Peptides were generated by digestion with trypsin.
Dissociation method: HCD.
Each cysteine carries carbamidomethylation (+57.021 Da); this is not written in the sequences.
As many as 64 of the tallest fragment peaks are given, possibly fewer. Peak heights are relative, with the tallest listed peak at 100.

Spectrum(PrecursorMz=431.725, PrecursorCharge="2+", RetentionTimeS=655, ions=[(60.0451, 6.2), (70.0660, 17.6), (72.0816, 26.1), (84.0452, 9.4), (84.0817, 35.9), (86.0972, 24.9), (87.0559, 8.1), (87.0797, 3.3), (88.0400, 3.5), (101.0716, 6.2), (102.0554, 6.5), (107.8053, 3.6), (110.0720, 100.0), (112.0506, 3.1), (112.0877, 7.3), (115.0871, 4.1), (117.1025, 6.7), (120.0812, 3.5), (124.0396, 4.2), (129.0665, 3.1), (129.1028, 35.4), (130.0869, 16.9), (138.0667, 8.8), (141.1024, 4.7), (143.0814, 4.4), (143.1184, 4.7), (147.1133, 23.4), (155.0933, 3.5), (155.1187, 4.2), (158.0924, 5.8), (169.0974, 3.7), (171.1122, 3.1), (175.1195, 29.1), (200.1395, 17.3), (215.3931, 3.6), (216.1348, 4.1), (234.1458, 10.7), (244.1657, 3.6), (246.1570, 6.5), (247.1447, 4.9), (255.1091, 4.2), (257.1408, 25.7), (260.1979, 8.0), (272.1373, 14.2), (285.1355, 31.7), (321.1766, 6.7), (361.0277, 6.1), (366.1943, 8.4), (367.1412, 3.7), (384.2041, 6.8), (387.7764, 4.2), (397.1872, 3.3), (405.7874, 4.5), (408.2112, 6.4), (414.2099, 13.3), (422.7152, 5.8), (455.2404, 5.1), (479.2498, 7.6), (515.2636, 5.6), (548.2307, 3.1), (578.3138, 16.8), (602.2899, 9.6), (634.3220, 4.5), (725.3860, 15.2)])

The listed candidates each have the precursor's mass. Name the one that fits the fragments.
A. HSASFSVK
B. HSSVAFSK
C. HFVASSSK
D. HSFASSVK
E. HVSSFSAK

Final answer: C, HFVASSSK. b and y ions that find a matching peak: 2 for A, 3 for B, 10 for C, 2 for D and 2 for E.

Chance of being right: 99%
Peak labels:
m/z 147.1133: y1
m/z 234.1458: y2
m/z 321.1766: y3
m/z 408.2112: y4
m/z 479.2498: y5
m/z 578.3138: y6
m/z 725.3860: y7
m/z 285.1355: b2
m/z 384.2041: b3
m/z 455.2404: b4
m/z 129.1028: y1-H2O
m/z 130.0869: y1-NH3
m/z 216.1348: y2-H2O
m/z 366.1943: b3-H2O
m/z 257.1408: a2
m/z 143.1184: VA-CO internal
m/z 171.1122: VA internal
m/z 247.1447: FV internal
m/z 60.0451: S immonium
m/z 72.0816: V immonium
m/z 84.0817: K-NH3 immonium
m/z 110.0720: H immonium
m/z 120.0812: F immonium